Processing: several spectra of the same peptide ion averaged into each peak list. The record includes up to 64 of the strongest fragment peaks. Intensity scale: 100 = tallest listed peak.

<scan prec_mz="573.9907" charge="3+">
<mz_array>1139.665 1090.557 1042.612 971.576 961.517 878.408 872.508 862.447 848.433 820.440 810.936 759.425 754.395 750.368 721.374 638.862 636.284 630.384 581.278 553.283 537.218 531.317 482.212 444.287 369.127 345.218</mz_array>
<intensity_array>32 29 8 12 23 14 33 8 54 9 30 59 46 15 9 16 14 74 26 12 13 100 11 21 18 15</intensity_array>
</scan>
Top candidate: VLC[Carbamidomethyl]AHPAVLEVSVVAR - confident
Mods: carbamidomethylation on C3; Chemical formula: C76H130N22O21S
Explained peaks: 345.22 y3, 369.13 internal C[Carbamidomethyl]AH, 444.29 y4, 482.21 internal LC[Carbamidomethyl]AH, 531.32 y5, 553.28 a5, 581.28 b5, 630.38 y6, 638.86 y12^2, 754.40 y14^2, 759.43 y7, 810.94 y15^2, 820.44 a8, 848.43 b8, 872.51 y8, 961.52 b9, 971.58 y9, 1042.61 y10, 1090.56 b10, 1139.67 y11

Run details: Sample organism: Zea mays. How were the ions fragmented? By CID.